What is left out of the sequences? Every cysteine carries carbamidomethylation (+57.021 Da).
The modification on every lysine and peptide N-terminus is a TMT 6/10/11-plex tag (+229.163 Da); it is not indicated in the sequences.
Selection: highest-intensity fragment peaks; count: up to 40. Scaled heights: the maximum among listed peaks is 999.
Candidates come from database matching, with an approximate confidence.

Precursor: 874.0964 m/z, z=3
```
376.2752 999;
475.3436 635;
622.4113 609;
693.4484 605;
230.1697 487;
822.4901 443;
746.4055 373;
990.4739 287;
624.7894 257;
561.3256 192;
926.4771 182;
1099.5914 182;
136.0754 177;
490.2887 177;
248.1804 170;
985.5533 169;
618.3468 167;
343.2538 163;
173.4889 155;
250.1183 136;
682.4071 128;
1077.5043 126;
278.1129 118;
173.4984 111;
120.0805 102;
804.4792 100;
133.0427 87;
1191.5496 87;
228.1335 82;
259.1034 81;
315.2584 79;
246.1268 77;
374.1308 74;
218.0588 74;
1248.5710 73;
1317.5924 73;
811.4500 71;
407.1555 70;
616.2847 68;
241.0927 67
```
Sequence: LM[Oxidation]AGQEDSNGCINYEAFVK
Match probability: 99%
Also possible: none found
Monoisotopic mass: 2619.2715 Da
Mass error: -1.6 ppm
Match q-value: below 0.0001
Precursor neutral mass: 2619.267 Da
Residues the ladder does not order: E6-D7, C11-I12
Explained peaks:
| m/z | ion |
|---|---|
| 376.2752 | y1 |
| 475.3436 | y2 |
| 622.4113 | y3 |
| 693.4484 | y4 |
| 822.4901 | y5 |
| 985.5533 | y6 |
| 1099.5914 | y7 |
| 343.2538 | b1 |
| 490.2887 | b2 |
| 561.3256 | b3 |
| 618.3468 | b4 |
| 746.4055 | b5 |
| 990.4739 | b7 |
| 1077.5043 | b8 |
| 1191.5496 | b9 |
| 1248.5710 | b10 |
| 804.4792 | y5-H2O |
| 682.4071 | b5-CH4SO |
| 811.4500 | b6-CH4SO |
| 926.4771 | b7-CH4SO |
| 315.2584 | a1 |
| 218.0588 | GC internal |
| 228.1335 | IN internal |
| 241.0927 | SNG-H2O internal |
| 250.1183 | NY-CO internal |
| 259.1034 | SNG internal |
| 278.1129 | NY internal |
| 374.1308 | DSNG internal |
| 407.1555 | NYE internal |
| 120.0805 | imm(F) |
| 133.0427 | imm(C(cam)) |
| 136.0754 | imm(Y) |
| 230.1697 | cleaved tag |

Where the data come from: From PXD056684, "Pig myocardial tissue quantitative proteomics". Derived from Sus scrofa domesticus. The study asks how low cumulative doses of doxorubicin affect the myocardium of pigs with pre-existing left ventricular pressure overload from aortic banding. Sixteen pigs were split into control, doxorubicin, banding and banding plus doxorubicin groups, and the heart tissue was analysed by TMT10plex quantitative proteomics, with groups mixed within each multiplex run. Conditions of this sample: strain: Large White; material: myocardial tissue. The protein sample was treated with trypsin for digestion. MS2 spectra: HCD, acquired on Orbitrap Fusion.